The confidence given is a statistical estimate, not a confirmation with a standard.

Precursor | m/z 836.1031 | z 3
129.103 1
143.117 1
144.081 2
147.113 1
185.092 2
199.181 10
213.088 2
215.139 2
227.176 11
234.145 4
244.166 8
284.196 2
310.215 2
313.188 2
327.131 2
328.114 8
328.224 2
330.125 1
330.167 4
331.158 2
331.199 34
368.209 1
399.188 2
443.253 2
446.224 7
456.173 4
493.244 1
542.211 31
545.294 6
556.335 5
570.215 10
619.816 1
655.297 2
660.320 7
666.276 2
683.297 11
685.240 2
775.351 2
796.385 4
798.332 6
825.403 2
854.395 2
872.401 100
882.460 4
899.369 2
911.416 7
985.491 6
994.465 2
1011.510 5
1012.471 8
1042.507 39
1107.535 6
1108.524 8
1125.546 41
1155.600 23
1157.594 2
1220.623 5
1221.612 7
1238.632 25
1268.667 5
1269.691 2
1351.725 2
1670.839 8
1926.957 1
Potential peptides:
- ILTLDPNDENIILGIPDDVDPSK (confident)
Modifications: none
Monoisotopic mass: 2505.2850 Da
Error: +1.0 ppm
Bond coverage: 18 of 22
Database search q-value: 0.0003
Measured neutral mass: 2505.287 Da
Residues the ladder does not order: L4-D5, P6-D8
Assignments:
* 129.10 = y1-H2O
* 147.11 = y1
* 185.09 = internal-PS
* 199.18 = a2
* 213.09 = internal-DP
* 215.14 = internal-LT
* 227.18 = b2
* 234.15 = y2
* 284.20 = internal-ILG
* 310.22 = b3-H2O
* 313.19 = y3-H2O
* 327.13 = internal-DPN
* 328.11 = internal-PDD
* 328.22 = b3
* 330.17 = internal-TLD
* 331.20 = y3
* 399.19 = internal-VDPS
* 443.25 = internal-LTLD
* 446.22 = y4
* 456.17 = internal-PNDE
* 493.24 = y9 2+
* 542.21 = internal-PDDVD
* 545.29 = y5
* 556.34 = b5
* 570.22 = internal-PNDEN
* 660.32 = y6
* 683.30 = internal-PNDENI
* 775.35 = y7
* 854.40 = y8-H2O
* 872.40 = y8
* 882.46 = b8
* 985.49 = y9
* 994.47 = b9-NH3
* 1011.51 = b9
* 1042.51 = y10
* 1107.54 = b10-H2O
* 1108.52 = b10-NH3
* 1125.55 = b10
* 1155.60 = y11
* 1220.62 = b11-H2O
* 1221.61 = b11-NH3
* 1238.63 = b11
* 1268.67 = y12
* 1351.73 = b12

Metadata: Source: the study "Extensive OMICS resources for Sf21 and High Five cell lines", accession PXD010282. The study's record names Spodoptera frugiperda and Trichoplusia ni. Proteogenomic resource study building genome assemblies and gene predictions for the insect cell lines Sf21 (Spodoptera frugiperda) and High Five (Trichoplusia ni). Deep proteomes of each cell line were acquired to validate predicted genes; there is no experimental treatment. Recorded for this sample: strain: High Five; material: cells; extract: tryptic peptides, high pH reversed-phase prefractionated; method: MaxQuant Andromeda peak list, HCD FTMS. Digestion enzyme: trypsin. Fragments with a clear isotope pattern were recalculated as singly charged ions.